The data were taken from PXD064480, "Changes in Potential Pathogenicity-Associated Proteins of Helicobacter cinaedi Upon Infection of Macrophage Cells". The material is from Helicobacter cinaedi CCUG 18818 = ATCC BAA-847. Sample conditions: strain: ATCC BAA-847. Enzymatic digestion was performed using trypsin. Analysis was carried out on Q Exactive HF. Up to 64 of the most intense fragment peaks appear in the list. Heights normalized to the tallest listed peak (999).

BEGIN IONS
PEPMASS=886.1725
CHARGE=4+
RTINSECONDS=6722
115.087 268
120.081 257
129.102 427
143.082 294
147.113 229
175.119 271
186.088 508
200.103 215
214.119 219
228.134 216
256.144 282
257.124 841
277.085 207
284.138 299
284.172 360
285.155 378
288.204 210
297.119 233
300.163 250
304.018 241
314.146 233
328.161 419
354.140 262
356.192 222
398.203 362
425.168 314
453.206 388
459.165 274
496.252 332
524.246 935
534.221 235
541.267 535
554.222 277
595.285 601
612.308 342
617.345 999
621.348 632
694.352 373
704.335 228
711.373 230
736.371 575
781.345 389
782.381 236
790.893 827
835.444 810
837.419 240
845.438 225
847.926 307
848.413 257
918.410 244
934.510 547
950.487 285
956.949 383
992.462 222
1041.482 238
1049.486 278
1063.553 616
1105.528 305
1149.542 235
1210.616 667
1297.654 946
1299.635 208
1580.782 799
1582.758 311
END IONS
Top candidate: AANAGGVAVSGLEM[+15.9949]AQNASMNPWSFEVVDSHLHK via the M+1 peak, high, 95%
Chemical formula: C152H234N44O50S2
Calculated mass: 3539.6562 Da
Share of listed intensity explained: 71%
Backbone bonds with an ion: 20 of 33
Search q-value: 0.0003
Source protein: Glutamate dehydrogenase (gdhA, A0AAI8MPV1)
Species: Helicobacter cinaedi
Observed mass: 3540.661 Da (M+1 peak)
Annotated peaks: a2 at 115.09, immonium F at 120.08, y1-H2O at 129.10, b2 at 143.08, y1 at 147.11, AN internal at 186.09, AQ internal at 200.10, GGV internal at 214.12, GVA internal at 228.13, PW-CO internal at 256.14, b3 at 257.12, EM[+15.9949] internal at 277.09, PW internal at 284.14, y2 at 284.17, AGGV internal at 285.16, AQN internal at 314.15, b4 at 328.16, DSHL internal at 453.21, b7-NH3 at 524.25, b7 at 541.27, b8-NH3 at 595.29, b8 at 612.31, y5 at 621.35, b9-NH3 at 694.35, b9 at 711.37, y6 at 736.37, y13-NH3++ at 782.38, y13++ at 790.89, y7 at 835.44, b11-H2O at 837.42, y14++ at 847.93, y8 at 934.51, b12-H2O at 950.49, y16++ at 956.95, y17++ at 992.46, y18++ at 1049.49, y9 at 1063.55, y10 at 1210.62, y11 at 1297.65, y13 at 1580.78